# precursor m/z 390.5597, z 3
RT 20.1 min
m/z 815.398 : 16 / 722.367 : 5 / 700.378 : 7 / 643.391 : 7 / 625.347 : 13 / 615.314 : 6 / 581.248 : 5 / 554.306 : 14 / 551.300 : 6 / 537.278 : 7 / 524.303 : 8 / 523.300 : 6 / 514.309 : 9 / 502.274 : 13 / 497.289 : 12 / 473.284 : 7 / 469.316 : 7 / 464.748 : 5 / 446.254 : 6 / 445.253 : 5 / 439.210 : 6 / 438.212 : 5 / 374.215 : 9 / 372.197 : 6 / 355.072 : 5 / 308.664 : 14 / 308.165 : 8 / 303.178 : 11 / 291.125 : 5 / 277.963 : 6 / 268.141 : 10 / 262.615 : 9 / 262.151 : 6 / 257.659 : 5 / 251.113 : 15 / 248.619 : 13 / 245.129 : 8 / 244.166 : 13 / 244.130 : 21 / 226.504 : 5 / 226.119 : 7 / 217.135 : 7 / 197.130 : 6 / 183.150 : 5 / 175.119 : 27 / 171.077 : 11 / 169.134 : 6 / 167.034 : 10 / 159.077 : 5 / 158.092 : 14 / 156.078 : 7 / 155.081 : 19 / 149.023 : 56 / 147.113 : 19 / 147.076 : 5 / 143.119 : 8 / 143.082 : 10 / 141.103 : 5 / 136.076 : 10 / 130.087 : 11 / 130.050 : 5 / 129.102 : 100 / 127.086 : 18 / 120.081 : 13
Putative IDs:
1. LKIDADNRPK [99%]
Mods: none | Calculated mass: 1168.6564 Da | Error: +0.7 ppm | Backbone bonds with an ion: 6 of 9 | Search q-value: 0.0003 | Order not fixed by the main ion series: L1-K2, A5-D6, N7-R8
Ions assigned: [(129.102, "y1-H2O"), (130.087, "y1-NH3"), (147.113, "y1"), (169.134, "b3-H2O^2+"), (244.166, "y2"), (257.659, "y4^2+"), (464.748, "y8^2+"), (497.289, "y4-NH3"), (514.309, "y4"), (524.303, "b5-NH3"), (700.378, "y6"), (815.398, "y7")]

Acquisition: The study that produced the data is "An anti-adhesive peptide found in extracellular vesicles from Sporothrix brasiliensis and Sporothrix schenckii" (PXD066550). The biological material was derived from Sporothrix sp. Proteolysis was carried out with trypsin. Instrument and fragmentation method: Orbitrap Exploris 480, HCD.